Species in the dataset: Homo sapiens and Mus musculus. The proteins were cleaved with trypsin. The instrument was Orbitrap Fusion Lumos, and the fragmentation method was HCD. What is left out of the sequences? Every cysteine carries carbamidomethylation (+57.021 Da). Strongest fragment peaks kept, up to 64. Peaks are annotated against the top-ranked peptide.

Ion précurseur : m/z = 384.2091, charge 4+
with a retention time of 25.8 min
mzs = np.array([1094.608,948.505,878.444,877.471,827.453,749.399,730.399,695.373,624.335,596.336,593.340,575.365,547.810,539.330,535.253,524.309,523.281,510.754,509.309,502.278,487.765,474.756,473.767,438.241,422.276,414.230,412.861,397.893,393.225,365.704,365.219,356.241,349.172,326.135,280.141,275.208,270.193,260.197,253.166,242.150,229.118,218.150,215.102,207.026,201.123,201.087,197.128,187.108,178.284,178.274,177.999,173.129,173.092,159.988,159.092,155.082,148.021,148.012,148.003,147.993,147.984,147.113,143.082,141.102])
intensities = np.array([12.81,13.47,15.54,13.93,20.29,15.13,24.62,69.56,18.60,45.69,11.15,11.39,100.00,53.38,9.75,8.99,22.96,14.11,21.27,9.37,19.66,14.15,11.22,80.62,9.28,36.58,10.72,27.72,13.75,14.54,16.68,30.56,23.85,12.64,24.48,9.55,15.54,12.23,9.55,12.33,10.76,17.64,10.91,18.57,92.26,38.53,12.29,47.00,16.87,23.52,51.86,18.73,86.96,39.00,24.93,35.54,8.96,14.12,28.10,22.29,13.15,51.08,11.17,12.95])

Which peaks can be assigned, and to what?
547.810: y9^2+ | 201.123: y2-17 | 173.092: a2 | 147.113: y1 | 596.336: y10^2+ | 201.087: b2 | 397.893: y10^3+ | 730.399: PLRPEH internal | 218.150: y2 | 365.219: y3 | 1094.608: y9 | 593.340: PLRPE internal | 502.278: y4

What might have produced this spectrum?
  AEAAPPLRPEHFAK | 0.99

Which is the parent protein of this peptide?
Calmodulin-regulated spectrin-associated protein 1 (CAMSAP1, Q5T5Y3, Homo sapiens), residues 924 to 937.